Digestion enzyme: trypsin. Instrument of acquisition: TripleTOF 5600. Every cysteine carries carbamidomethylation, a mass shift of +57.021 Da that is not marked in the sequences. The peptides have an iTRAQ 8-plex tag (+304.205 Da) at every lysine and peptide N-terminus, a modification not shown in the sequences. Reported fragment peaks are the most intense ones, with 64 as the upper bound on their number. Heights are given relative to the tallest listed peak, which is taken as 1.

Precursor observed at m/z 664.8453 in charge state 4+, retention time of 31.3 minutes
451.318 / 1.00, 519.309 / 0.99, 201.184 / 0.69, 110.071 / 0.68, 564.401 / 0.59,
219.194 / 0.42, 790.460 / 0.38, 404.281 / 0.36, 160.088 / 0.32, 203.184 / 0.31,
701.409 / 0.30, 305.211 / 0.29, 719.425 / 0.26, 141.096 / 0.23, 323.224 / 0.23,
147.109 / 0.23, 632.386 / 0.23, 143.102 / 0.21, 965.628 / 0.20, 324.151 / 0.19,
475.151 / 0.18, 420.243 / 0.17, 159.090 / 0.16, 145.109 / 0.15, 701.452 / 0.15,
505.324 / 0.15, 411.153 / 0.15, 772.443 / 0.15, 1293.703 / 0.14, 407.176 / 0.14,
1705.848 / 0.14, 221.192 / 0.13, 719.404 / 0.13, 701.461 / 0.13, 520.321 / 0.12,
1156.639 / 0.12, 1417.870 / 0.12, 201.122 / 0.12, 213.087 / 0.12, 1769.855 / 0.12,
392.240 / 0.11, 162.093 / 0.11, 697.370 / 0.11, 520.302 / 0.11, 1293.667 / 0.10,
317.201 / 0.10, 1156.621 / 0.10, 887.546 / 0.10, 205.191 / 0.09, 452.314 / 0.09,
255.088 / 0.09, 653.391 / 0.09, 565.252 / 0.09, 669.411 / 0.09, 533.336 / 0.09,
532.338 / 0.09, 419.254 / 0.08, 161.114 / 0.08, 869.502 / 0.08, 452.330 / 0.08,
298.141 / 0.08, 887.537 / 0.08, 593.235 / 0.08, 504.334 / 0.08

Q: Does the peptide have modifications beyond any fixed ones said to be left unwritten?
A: Yes, this peptide has oxidation on M8.

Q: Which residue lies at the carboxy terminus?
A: That is lysine (K).

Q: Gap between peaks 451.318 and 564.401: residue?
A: The observed gap, 113.083, agrees with the residue mass of leucine or isoleucine (L/I), 113.084.

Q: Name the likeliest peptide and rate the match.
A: VDISAPDM(+15.99)DVHGPDWHLK, 99%

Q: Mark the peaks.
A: y(1) (451.318); b(2) (519.309); H immonium (110.071); y(2) (564.401); b(5) (790.460); b(1) (404.281); b(4)-H2O (701.409); intact tag (305.211); b(4) (719.425); b(3) (632.386); int. PDM(+15.99)D (475.151); W immonium (159.090); b(5)-H2O (772.443); y(8) (1293.703); y(3) (701.461); y(7) (1156.639); int. IS (201.122); int. PD (213.087); b(6)-H2O (869.502); y(4) (887.537)

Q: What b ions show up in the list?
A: b1, b2, b3, b4 and b5.

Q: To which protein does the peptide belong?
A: AHNAK nucleoprotein (Ahnak, E9Q616), residues 4076 to 4093.